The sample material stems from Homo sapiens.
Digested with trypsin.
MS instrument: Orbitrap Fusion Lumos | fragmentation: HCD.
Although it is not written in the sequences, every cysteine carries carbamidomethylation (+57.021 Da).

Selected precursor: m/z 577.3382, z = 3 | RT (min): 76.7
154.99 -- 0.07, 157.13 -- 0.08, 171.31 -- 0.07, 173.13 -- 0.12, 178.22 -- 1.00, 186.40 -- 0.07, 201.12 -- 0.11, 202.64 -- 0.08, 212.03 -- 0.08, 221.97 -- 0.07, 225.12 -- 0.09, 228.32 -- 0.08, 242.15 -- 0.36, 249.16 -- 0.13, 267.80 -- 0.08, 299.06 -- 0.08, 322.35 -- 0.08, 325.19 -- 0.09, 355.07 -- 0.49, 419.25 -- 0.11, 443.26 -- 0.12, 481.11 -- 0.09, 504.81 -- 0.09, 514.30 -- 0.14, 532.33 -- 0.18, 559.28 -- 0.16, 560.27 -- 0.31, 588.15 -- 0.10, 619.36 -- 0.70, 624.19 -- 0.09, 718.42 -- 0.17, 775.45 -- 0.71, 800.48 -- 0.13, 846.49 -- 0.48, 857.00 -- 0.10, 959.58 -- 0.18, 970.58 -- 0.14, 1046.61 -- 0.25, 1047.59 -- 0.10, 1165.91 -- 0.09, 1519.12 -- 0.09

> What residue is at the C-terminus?
R, that is, arginine.

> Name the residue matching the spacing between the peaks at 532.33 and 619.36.
The distance between the peaks is 87.03, which fits the residue mass of serine (S), 87.03.

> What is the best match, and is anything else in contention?
* LQTVK(+114.04)SLAGVSLMLR | 0.99

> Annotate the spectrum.
173.13	int. TV-CO
201.12	int. TV
225.12	b2-NH3
242.15	b2
325.19	b3-H2O
419.25	y3
443.26	int. TVK(+114.04)
514.30	int. K(+114.04)SLA
532.33	y4
619.36	y5
718.42	y6
775.45	y7
846.49	y8
959.58	y9
1046.61	y10

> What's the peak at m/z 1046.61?
The signal at m/z 1046.61 is annotated y10: the last 10 residues (SLAGVSLMLR), charge 1+.